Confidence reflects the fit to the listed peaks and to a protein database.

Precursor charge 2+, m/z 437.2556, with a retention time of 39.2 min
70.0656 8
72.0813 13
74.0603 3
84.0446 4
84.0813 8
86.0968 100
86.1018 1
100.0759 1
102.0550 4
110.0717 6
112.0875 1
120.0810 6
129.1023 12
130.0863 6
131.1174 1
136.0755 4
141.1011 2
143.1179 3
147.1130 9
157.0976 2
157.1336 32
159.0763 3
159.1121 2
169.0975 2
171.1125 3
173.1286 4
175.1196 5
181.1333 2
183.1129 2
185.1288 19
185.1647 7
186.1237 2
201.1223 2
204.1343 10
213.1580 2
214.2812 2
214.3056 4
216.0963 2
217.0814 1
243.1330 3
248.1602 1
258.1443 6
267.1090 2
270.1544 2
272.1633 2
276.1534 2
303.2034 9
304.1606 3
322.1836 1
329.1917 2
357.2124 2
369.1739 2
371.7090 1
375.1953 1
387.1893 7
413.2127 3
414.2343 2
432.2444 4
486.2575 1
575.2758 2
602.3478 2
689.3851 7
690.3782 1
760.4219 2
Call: LASGLEVGK [0.99]
PTMs: none; Formula: C38H68N10O13; Precursor mass error: -0.1 ppm; Bond coverage: 7 of 8; Measured neutral mass: 872.497 Da; Peptide ends: one end was not made by the enzyme; Order not fixed by the main ion series: G4-L5
Fragment assignments: immonium L/I = 86.0968, a2 = 157.1336, b2 = 185.1288, immonium V = 72.0813, y1-H2O = 129.1023, y2 = 204.1343, y3 = 303.2034, y1 = 147.1130, immonium K-NH3 = 84.0813, y7 = 689.3851, int SGLE = 387.1893, int SGL = 258.1443, y1-NH3 = 130.0863, immonium E-H2O = 84.0446, y4 = 432.2444, immonium E = 102.0550, int GL = 171.1125, int GL-CO = 143.1179, int AS = 159.0763, int LE = 243.1330, y2-H2O = 186.1237, y4-H2O = 414.2343, y8 = 760.4219, y6 = 602.3478, b3 = 272.1633, int ASG = 216.0963, int VG = 157.0976, y8-H2O 2+ = 371.7090

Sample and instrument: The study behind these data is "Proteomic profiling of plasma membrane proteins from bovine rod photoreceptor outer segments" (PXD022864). Species in the dataset: Bos taurus and Mus musculus. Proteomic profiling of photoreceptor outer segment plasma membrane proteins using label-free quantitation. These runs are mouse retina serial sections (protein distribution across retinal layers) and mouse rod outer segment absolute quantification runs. Sample details: material: retina serial section; section number: 4. The proteins underwent trypsin digestion. Peptides were fragmented with HCD and the spectra were recorded on Q Exactive HF.